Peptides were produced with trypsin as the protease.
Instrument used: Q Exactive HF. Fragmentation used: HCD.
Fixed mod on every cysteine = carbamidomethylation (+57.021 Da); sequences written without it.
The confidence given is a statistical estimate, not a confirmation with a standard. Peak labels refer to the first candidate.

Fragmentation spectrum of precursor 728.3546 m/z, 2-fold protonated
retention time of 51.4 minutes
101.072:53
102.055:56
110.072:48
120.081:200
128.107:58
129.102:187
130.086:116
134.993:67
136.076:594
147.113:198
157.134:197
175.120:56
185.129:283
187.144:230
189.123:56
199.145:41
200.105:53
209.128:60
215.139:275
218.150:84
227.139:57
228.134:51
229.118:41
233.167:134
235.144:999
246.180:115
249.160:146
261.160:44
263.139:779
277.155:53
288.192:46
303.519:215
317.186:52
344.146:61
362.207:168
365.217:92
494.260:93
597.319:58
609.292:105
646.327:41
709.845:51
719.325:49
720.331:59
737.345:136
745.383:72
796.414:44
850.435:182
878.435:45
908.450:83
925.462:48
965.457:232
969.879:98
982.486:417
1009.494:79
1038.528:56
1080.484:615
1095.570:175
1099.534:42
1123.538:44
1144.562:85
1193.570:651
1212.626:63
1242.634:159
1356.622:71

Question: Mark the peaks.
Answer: 101.072 immonium Q, 102.055 immonium E, 120.081 immonium F, 129.102 y(1)-H2O, 130.086 y(1)-NH3, 136.076 immonium Y, 147.113 y(1), 218.150 y(2), 229.118 internal-ID, 235.144 a(2), 249.160 internal-YI-CO, 263.139 b(2), 277.155 internal-YI, 344.146 internal-IDD, 365.217 y(3), 494.260 y(4), 609.292 y(5), 737.345 y(6), 850.435 y(7), 965.457 y(8), 1080.484 y(9), 1193.570 y(10), 1356.622 y(11)

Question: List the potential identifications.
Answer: VYIDDLQDEFAK
Certainty: near certain
Runners-up: nothing close

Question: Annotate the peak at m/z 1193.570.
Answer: Assignment for m/z 1193.570: y(10), i.e. the last 10 residues (IDDLQDEFAK), charge 1+.

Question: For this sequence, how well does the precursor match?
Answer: The calculated m/z equals 728.3537; accordingly, the error equals +1.2 ppm.

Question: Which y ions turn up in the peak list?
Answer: y1, y2, y3, y4, y5, y6, y7, y8, y9, y10 and y11.

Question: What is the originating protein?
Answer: Argininosuccinate synthase (argG, A0ABT6TX54, Cohnella hashimotonis), residues 59 to 70.